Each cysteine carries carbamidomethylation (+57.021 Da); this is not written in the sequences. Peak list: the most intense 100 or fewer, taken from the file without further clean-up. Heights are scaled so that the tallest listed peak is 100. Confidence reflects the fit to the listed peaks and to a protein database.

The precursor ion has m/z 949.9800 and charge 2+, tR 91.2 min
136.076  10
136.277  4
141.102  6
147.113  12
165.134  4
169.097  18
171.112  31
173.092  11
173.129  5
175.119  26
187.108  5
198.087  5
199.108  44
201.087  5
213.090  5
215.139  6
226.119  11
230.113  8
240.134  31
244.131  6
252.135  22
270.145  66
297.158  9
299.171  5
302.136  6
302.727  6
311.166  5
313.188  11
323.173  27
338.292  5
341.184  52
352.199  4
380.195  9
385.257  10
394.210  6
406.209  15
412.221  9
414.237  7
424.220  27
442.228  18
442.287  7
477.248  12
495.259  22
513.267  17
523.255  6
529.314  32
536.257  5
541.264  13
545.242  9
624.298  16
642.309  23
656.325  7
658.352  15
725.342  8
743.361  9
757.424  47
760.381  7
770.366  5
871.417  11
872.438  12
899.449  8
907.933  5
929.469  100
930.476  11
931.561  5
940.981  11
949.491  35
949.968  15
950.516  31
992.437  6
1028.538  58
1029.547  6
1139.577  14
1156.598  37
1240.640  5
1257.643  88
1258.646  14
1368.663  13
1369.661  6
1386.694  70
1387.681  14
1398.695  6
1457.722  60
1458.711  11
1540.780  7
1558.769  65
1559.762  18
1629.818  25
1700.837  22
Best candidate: TPAATAETQVGDVESGPLR 99%
PTMs: none; Chemical formula: C79H131N23O31; Theoretical neutral mass: 1897.9381 Da; Precursor mass error: +3.8 ppm; Share of listed intensity explained: 80%; Bond coverage: 16 of 18; Neutral mass: 1897.945 Da
Matched peaks:
ion	m/z
int. PA-CO	141.102
int. PA	169.097
a2	171.112
int. AT	173.092
y1	175.119
b2	199.108
int. AE	201.087
int. AAT-H2O	226.119
int. TQ	230.113
int. PAA	240.134
int. AAT	244.131
b3-H2O	252.135
b3	270.145
int. TAE	302.136
a4	313.188
b4-H2O	323.173
b4	341.184
y3	385.257
int. PAATA	412.221
a5	414.237
b5-H2O	424.220
b5	442.228
b6-H2O	495.259
b6	513.267
y5	529.314
int. PAATAE	541.264
b7-H2O	624.298
b7	642.309
y6	658.352
b8-H2O	725.342
b8	743.361
y7	757.424
b9	871.417
y8	872.438
y18(2+)	899.449
y9	929.469
y9 isotope	930.476
prec-H2O(2+)	940.981
y10	1028.538
y10 isotope	1029.547
y11-NH3	1139.577
y11	1156.598
y12	1257.643
y12 isotope	1258.646
y13-H2O	1368.663
y13-H2O isotope	1369.661
y13	1386.694
y14	1457.722
y15	1558.769
y15 isotope	1559.762
y16	1629.818
y17	1700.837

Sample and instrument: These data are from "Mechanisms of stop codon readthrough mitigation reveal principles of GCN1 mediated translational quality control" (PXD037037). The study's record names Caenorhabditis elegans and Homo sapiens. For digestion, trypsin was used. For these measurements the instrument was Q Exactive HF and fragmentation was done by HCD.